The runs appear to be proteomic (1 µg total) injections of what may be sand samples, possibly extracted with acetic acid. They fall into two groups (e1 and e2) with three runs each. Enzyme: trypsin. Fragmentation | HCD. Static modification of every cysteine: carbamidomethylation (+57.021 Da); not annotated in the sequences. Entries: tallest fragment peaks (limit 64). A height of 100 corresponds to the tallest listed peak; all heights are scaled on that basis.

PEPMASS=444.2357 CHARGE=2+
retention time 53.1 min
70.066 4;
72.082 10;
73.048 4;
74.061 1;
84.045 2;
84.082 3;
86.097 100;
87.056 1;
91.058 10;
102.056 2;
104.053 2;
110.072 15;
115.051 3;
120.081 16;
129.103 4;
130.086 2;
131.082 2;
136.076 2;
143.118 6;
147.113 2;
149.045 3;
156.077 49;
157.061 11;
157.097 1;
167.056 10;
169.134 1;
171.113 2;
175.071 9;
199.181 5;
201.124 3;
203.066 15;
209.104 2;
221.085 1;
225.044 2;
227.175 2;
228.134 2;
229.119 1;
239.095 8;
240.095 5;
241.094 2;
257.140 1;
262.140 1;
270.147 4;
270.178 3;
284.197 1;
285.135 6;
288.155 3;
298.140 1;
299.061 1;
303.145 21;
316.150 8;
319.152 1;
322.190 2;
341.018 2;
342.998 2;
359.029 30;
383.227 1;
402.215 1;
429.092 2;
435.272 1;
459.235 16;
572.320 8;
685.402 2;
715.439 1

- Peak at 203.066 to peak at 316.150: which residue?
  The spacing comes out at 113.084. That corresponds to leucine or isoleucine (L/I), residue mass 113.084.

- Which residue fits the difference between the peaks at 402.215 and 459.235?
  A gap of 57.020 fits glycine (G), residue mass 57.021.

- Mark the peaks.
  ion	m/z
y1+	156.077
y2+	303.145
y3+	402.215
y4+	459.235
y5+	572.320
y6+	685.402
b2+	203.066
b3+	316.150
y2-H2O+	285.135
b3-H2O+	298.140
a2+	175.071
a3+	288.155
internal GV-CO	129.103
internal LG-CO	143.118
internal GV	157.097
internal LG	171.113
internal LL-CO	199.181
internal DL-CO	201.124
internal LL	227.175
internal DL	229.119
internal LLG	284.197
Imm-V	72.082
Imm-L/I	86.097
Imm-H	110.072
Imm-F	120.081

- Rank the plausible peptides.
  SDLLGVFH (99%)